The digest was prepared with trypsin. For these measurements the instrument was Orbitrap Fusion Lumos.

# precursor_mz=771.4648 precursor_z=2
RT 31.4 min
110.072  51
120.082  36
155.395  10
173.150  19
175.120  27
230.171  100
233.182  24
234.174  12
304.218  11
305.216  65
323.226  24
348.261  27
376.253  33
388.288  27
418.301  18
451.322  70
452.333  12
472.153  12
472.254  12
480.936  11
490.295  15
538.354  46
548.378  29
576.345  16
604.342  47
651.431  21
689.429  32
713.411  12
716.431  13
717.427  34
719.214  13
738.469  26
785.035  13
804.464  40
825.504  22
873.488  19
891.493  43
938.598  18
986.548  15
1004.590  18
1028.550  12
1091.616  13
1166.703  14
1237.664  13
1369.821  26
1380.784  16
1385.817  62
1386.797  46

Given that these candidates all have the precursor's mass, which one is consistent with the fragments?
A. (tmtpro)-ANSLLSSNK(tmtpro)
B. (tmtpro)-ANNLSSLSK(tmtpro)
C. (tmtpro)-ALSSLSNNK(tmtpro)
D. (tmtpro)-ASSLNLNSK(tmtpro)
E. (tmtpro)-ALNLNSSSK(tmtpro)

Answer: B
Matches among the b and y ions: 4 for A, 13 for B, 3 for C, 4 for D and 4 for E.

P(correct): 0.99
Annotated peaks: 305.216 (whole tag), 348.261 (a1), 376.253 (b1), 451.322 (y1), 490.295 (b2), 538.354 (y2), 576.345 (a3), 604.342 (b3), 651.431 (y3), 689.429 (a4), 717.427 (b4), 738.469 (y4), 804.464 (b5), 825.504 (y5), 873.488 (b6-H2O), 891.493 (b6), 938.598 (y6), 986.548 (b7-H2O), 1004.590 (b7), 1091.616 (b8)